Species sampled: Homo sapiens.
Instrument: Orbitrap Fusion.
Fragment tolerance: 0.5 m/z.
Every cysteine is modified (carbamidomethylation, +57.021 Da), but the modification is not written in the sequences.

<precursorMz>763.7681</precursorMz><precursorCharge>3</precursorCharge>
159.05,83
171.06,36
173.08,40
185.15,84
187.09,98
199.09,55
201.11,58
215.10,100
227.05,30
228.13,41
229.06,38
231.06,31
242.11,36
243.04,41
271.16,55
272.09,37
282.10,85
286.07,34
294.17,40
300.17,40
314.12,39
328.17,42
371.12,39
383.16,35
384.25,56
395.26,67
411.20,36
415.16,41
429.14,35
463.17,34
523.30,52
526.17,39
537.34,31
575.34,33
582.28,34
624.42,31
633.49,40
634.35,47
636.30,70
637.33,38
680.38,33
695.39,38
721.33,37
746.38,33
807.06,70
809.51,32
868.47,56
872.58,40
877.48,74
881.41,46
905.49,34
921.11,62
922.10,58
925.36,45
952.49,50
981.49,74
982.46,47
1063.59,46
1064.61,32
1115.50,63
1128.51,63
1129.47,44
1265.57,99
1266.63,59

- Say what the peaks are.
  y1+ +R[Label:13C(6)15N(4)] (185.15), y2+ +P (282.10), y3+ +I (395.26), y4+ +Q (523.30), y5+ +L (636.30), y7+ +LQ (877.48), y8+ +W (1063.59), y10++ +TT (633.49), y16++ (981.49), b2+ +DV (215.10), b3+ +I (328.17), b8+ (925.36), y6-H2O+ (746.38), a2+ (187.09), a3+ (300.17), imm W (159.05), y5+ 13C (637.33), y8+ 13C (1064.61)

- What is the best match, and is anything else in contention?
  DVIEQLNLVTTWLQLQIPR[Label:13C(6)15N(4)]
Confidence: very high

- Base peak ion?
  m/z 215.10, ion b2+, the first 2 residues (DV), charge 1+.